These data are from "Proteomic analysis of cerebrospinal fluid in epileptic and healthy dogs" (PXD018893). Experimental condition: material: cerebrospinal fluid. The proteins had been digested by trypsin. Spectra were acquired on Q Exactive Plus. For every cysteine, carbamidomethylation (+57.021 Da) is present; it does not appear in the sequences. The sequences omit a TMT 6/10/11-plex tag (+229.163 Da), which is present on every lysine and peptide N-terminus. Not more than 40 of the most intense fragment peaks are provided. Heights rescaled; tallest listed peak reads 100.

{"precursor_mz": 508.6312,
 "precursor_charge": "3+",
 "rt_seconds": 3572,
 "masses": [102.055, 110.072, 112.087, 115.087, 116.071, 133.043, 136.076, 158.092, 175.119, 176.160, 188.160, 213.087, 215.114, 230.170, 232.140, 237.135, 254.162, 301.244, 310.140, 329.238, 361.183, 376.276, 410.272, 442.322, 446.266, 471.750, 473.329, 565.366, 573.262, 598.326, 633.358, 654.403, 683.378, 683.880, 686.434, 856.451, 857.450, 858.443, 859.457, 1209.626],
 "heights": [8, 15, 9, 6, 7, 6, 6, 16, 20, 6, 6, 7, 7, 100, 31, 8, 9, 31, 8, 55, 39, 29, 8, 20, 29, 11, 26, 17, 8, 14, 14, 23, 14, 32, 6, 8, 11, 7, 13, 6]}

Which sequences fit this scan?
VPRPPDCPK
Chance of being right: 99%

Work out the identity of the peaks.
376.276 y1, 473.329 y2, 633.358 y3, 471.750 y6²⁺, 598.326 y8²⁺, 329.238 b1, 446.266 b6²⁺, 565.366 b3-NH3, 301.244 a1, 310.140 internal-PPD, 112.087 immonium R-NH3, 133.043 immonium C(cam), 230.170 intact tag

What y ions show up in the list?
y1, y2, y3, y6 and y8.

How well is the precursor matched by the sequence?
The calculated value is m/z 508.6305, and the resulting error is +1.4 ppm.

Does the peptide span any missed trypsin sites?
Missed sites: 0.

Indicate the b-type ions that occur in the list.
b1 and b6.